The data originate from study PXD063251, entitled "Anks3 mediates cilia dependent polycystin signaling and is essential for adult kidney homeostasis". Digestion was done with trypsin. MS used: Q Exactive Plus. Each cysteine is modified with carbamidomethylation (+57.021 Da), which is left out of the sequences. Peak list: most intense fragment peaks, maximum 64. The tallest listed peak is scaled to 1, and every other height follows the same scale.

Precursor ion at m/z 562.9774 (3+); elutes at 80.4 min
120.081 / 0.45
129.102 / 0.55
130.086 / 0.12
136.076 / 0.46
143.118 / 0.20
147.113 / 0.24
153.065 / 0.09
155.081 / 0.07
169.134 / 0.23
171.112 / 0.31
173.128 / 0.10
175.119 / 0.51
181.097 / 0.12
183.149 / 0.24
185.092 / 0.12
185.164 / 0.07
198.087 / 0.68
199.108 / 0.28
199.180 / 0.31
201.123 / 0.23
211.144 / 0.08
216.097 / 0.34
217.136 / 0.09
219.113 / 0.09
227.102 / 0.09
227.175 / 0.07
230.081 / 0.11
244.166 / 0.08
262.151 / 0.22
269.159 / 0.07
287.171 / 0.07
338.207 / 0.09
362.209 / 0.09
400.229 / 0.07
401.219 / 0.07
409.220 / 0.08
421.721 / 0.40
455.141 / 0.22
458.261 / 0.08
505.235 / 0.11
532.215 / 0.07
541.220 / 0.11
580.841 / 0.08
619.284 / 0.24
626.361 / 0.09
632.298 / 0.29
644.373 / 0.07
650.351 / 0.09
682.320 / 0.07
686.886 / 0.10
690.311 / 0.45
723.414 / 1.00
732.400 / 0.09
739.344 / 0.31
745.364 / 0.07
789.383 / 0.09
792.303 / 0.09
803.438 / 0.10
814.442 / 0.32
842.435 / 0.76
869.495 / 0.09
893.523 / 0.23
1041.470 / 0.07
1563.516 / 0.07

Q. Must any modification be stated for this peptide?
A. No, none to report.

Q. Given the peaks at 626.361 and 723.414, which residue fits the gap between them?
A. The interval measures 97.053 and matches proline (P), residue mass 97.053.

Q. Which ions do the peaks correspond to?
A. 175.119 is y1; 401.219 is y3; 626.361 is y5; 723.414 is y6; 362.209 is y6++; 893.523 is y8; 580.841 is y11++; 686.886 is y13++; 216.097 is b3; 198.087 is b3-H2O

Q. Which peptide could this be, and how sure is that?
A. GSAVPDGPLGLPPKPER, 0.99

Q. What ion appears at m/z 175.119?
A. For m/z 175.119, the assignment is y1: the last residue (R), charge 1+.